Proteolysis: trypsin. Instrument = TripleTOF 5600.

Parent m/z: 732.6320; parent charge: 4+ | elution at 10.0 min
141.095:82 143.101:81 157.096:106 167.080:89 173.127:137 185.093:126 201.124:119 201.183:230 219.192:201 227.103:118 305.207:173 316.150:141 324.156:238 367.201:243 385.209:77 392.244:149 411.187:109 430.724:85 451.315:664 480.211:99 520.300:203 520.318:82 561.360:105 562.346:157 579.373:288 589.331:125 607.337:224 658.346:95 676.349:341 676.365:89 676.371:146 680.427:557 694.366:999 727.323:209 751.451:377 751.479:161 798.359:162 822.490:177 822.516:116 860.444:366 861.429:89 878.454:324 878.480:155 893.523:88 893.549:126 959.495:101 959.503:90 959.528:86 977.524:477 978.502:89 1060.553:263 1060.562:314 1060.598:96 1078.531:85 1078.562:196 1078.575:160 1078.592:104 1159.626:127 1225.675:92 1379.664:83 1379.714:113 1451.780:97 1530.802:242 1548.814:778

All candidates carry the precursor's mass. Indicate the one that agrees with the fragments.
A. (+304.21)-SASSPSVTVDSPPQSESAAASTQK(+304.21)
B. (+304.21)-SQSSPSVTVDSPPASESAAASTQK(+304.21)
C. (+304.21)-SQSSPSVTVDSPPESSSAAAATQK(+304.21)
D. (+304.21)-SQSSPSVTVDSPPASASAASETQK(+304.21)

Answer: C
The matched b and y ions number 4 for A, 13 for B, 17 for C and 13 for D.

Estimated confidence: 0.99
Peak annotations: [(451.315, "y1+ +K(+304.21)"), (579.373, "y2+ +Q"), (680.427, "y3+ +T"), (751.451, "y4+ +A"), (822.490, "y5+ +A"), (893.523, "y6+ +A"), (1225.675, "y10+"), (1451.780, "y12+ +PE"), (1548.814, "y13+ +P"), (392.244, "b1+ +(+304.21)-S"), (520.300, "b2+ +Q"), (607.337, "b3+ +S"), (694.366, "b4+ +S"), (878.454, "b6+ +PS"), (977.524, "b7+ +V"), (1078.562, "b8+ +T"), (1379.714, "b11+ +VDS"), (562.346, "y2-NH3+"), (1530.802, "y13-H2O+"), (1060.553, "y19-NH3++"), (589.331, "b3-H2O+"), (676.349, "b4-H2O+"), (860.444, "b6-H2O+"), (861.429, "b6-NH3+"), (959.503, "b7-H2O+"), (1060.562, "b8-H2O+"), (1159.626, "b9-H2O+"), (157.096, "int(SP-CO)"), (167.080, "int(SP-H2O)"), (173.127, "int(VT-CO)"), (185.093, "int(SP)"), (201.124, "int(VT)"), (227.103, "int(PE)"), (316.150, "int(TVD)"), (324.156, "int(PPE)"), (385.209, "int(PSVT)"), (411.187, "int(SPPE)")]